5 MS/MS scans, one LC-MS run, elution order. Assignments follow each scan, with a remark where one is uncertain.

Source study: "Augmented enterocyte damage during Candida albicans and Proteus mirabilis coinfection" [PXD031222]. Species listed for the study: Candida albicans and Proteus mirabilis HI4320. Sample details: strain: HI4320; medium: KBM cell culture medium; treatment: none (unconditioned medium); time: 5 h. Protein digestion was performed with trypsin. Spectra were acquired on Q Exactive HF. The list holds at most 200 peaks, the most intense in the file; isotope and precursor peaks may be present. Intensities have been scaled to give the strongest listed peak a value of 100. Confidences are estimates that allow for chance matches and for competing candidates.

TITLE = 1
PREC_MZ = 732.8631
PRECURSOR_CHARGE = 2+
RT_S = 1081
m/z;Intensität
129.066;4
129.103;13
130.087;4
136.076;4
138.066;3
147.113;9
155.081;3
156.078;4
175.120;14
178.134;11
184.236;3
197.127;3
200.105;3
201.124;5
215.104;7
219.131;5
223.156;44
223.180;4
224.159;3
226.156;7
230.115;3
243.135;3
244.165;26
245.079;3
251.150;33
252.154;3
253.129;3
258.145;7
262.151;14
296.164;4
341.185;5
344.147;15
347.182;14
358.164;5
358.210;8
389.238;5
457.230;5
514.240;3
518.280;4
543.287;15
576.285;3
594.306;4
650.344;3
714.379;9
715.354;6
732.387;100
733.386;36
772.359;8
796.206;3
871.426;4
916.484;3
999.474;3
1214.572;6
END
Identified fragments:
y1	147.113
y2	244.165
y3	358.210
y5	543.287
y7	772.359
y8	871.426
y9	999.474
y11	1214.572
b2	251.150
b5	594.306
b6 2+	347.182
y1-H2O	129.103
y1-NH3	130.087
y2-H2O	226.156
y3-NH3	341.185
b5-H2O	576.285
a2	223.156
int. TQ	230.115
a2 isotope	224.159
b2 isotope	252.154
Potential peptides: {"HLNTQVNDGQNPK": 0.99}
PTMs: none; Precursor mass error: -0.0 ppm; Species: Proteus mirabilis

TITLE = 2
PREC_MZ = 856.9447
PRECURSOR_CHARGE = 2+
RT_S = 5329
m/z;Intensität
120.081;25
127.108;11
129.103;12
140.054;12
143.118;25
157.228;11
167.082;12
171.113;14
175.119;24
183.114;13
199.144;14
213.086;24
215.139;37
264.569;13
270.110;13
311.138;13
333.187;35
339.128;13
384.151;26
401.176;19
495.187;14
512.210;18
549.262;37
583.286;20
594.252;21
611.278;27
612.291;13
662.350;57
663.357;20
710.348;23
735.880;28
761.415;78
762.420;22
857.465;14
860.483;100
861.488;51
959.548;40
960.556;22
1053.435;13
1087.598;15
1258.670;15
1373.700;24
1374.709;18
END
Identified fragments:
y1	175.119
y3	333.187
y5	549.262
y6	662.350
y7	761.415
y8	860.483
y9	959.548
y10	1087.598
y12	1258.670
y13	1373.700
y14 2+	735.880
a2	215.139
int. VV	199.144
int. PN[+0.9840]	213.086
int. PN[+0.9840]G	270.110
int. PN[+0.9840]GN	384.151
int. PN[+0.9840]GNQ	512.210
int. PN[+0.9840]GNQV	611.278
y6 isotope	663.357
y7 isotope	762.420
y8 isotope	861.488
y9 isotope	960.556
y13 isotope	1374.709
Potential peptides: {"ELPN[+0.9840]GNQVVVLSEGTR": 0.90}
PTMs: deamidation on N4; Precursor mass error: +0.4 ppm; Species: Proteus mirabilis

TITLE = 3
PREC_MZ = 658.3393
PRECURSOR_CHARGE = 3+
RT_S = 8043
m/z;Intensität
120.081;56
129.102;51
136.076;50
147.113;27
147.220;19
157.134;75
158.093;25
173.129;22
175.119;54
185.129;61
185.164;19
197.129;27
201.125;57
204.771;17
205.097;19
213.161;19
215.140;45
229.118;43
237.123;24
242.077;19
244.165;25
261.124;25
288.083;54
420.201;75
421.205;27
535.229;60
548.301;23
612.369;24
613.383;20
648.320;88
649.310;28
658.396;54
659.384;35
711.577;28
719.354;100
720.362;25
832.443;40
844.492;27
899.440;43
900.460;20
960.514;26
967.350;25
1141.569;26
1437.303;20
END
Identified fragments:
y1	175.119
y3	420.201
y4	535.229
y5	648.320
y6	719.354
y7	832.443
b6	612.369
b9	899.440
b11	1141.569
y1-NH3	158.093
int. N[+0.9840]GD	288.083
y3 isotope	421.205
y6 isotope	720.362
Potential peptides: {"KALVEAN[+0.9840]GDIELAIDNMR": 0.90}
PTMs: deamidation on N7; Precursor mass error: +1.3 ppm; Species: Proteus mirabilis

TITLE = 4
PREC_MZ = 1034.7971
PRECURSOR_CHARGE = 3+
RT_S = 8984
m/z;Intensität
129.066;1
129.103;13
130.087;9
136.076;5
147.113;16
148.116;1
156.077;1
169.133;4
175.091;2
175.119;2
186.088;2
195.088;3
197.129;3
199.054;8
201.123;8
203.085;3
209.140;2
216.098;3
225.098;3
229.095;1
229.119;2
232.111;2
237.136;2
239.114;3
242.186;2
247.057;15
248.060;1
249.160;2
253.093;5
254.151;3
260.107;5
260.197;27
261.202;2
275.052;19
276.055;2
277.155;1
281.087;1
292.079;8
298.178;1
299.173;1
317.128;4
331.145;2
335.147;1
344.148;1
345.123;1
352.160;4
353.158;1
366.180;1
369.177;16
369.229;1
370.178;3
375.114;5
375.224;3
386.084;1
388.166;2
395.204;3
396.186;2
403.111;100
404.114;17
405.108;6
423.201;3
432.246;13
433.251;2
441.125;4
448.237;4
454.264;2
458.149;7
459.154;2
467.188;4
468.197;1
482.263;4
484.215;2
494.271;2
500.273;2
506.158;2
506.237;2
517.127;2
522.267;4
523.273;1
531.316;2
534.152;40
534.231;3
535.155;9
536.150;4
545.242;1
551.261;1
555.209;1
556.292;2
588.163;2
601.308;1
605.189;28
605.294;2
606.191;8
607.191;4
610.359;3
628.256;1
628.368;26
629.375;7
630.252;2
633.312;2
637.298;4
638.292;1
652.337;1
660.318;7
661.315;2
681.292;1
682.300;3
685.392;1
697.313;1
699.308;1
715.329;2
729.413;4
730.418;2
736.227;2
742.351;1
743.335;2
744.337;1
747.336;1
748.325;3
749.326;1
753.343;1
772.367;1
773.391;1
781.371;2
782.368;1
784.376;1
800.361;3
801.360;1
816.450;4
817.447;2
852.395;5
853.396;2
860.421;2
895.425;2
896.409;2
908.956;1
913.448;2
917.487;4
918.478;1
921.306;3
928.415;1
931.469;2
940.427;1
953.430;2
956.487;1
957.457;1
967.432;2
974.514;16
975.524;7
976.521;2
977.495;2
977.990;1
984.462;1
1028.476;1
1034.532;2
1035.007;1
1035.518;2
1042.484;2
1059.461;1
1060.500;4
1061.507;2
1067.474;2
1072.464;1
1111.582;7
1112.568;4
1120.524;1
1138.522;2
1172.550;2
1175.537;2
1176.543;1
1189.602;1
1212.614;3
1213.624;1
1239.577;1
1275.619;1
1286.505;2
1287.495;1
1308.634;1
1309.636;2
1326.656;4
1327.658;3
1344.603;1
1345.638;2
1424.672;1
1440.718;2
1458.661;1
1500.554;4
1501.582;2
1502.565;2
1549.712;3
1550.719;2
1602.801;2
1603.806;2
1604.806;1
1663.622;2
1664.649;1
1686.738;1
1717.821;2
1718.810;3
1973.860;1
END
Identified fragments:
y1	147.113
y2	260.197
y3	375.224
y4	432.246
y5	531.316
y6	628.368
y7	729.413
y8	816.450
y9	917.487
y10	974.514
y11	1111.582
y11 2+	556.292
y12	1212.614
y13	1326.656
y15	1602.801
y16	1717.821
y17 2+	908.956
y18 2+	977.495
b2	275.052
b3	403.111
b4	534.152
b5	605.189
b6	736.227
b8	921.306
b13	1500.554
b14	1663.622
y1-H2O	129.103
y1-NH3	130.087
y2-H2O	242.186
y6-H2O	610.359
y13-NH3	1309.636
b3-NH3	386.084
b4-NH3	517.127
b5-NH3	588.163
a2	247.057
a3	375.114
a4	506.158
int. PV-CO	169.133
int. MA-CO	175.091
int. QG	186.088
int. HG	195.088
int. PV	197.129
int. ID-CO	201.123
int. MA	203.085
int. HV-CO	209.140
int. NT	216.098
int. DH-CO	225.098
int. ID	229.119
int. MQ-CO	232.111
int. HV	237.136
int. TH	239.114
int. YI-CO	249.160
int. DH	253.093
int. PVG	254.151
int. MQ	260.107
int. YI	277.155
int. TPV	298.178
int. QGI	299.173
int. MQG	317.128
int. QMA	331.145
int. NTH-H2O	335.147
int. DHV	352.160
int. NTH	353.158
int. IDH	366.180
int. PVGD	369.177
int. AMQG	388.166
int. GIDH	423.201
int. DHVD	467.188
int. PVGDL	482.263
imm. Y	136.076
y1 isotope	148.116
a2 isotope	248.060
y2 isotope	261.202
b2 isotope	276.055
int. PVGD isotope	370.178
b3 isotope	404.114
y4 isotope	433.251
b4 isotope	535.155
b5 isotope	606.191
b5 2nd isotope	607.191
y6 isotope	629.375
y7 isotope	730.418
y8 isotope	817.447
y10 isotope	975.524
y10 2nd isotope	976.521
y18 2+ isotope	977.990
y12 isotope	1213.624
y13 isotope	1327.658
y15 isotope	1603.806
y15 2nd isotope	1604.806
y16 isotope	1718.810
Potential peptides: {"C[+39.9949]MQMAMQGIDHVDYINTHGTSTPVGDLK": 0.75, "something else": 0.25}

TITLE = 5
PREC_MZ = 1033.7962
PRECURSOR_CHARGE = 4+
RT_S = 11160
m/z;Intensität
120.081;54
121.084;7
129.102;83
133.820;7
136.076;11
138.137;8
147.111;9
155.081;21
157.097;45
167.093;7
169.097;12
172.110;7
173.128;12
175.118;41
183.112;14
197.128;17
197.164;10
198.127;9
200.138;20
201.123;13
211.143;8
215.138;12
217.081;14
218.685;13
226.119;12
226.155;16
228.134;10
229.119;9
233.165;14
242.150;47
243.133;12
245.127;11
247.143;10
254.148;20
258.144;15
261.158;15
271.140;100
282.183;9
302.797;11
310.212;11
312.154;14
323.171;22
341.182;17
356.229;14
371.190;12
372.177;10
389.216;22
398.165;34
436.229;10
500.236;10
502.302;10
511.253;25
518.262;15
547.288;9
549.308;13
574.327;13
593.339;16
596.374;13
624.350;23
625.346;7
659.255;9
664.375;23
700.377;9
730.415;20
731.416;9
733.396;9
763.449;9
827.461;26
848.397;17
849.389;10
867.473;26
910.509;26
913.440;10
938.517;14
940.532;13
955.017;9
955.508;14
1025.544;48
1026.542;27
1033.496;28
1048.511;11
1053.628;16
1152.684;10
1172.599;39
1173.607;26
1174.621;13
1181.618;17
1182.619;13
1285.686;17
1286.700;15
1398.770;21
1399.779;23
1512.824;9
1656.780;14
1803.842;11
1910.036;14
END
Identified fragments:
y1	175.118
y5	593.339
y6	664.375
y7	763.449
y8	910.509
y9	1025.544
y11	1181.618
b2	157.097
b3	271.140
a2	129.102
int. VAA	242.150
int. PGV	254.148
int. SIG	258.144
int. LPA	282.183
int. PGVS	341.182
int. FVAA	389.216
imm. F	120.081
imm. F isotope	121.084
y9 isotope	1026.542
y11 isotope	1182.619
Potential peptides: {"GVNLPGVSIGLPALAEKDKQDLIFGC[+57.0215]EQGVDFVAASFIR with an M+1 precursor": 0.60, "something else": 0.40}